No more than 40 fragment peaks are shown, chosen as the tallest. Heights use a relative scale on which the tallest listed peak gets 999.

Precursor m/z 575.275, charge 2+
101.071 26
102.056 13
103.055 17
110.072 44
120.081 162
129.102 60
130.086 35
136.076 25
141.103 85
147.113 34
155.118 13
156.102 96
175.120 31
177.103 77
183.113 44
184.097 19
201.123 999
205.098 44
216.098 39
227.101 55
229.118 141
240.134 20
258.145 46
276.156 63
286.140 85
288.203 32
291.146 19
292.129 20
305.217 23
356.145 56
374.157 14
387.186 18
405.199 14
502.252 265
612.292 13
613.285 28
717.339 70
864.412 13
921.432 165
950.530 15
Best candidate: DIGFSQPEEK (confident)
Modified residues: none | Molecular formula: C50H76N12O19 | Calculated mass: 1148.5350 Da | Intensity explained: 83% | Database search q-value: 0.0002 | Protein's organism: Cupriavidus necator | Observed mass: 1148.535 Da | Residues the ladder does not order: D1-I2, S5-Q6
Ion assignments: a2 = 201.123 | y4 = 502.252 | y8 = 921.432 | immonium F = 120.081 | b2 = 229.118 | b3 = 286.140 | internal GF-CO = 177.103 | y6 = 717.339 | y2 = 276.156 | y1-H2O = 129.102 | internal PEE = 356.145 | internal PE = 227.101 | a3 = 258.145 | internal GF = 205.098 | internal SQ = 216.098 | y1-NH3 = 130.086 | y1 = 147.113 | y5-NH3 = 613.285 | immonium Q = 101.071 | internal GFS = 292.129 | y3-H2O = 387.186 | y3 = 405.199 | y7 = 864.412 | immonium E = 102.056

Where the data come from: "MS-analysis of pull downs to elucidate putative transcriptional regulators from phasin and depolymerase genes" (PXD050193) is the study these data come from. Organism(s): Cupriavidus necator H16. Recorded for this sample: strain: Re2058/pCB113 (derived from H16); material: promoter pull-down eluate from crude protein extract; medium: mineral salts medium with canola oil and urea; treatment: promoter DNA pull-down. The peptides come from proteins digested with trypsin. Measured on Q Exactive HF. The software merged each recognised isotope cluster into one peak at charge 1.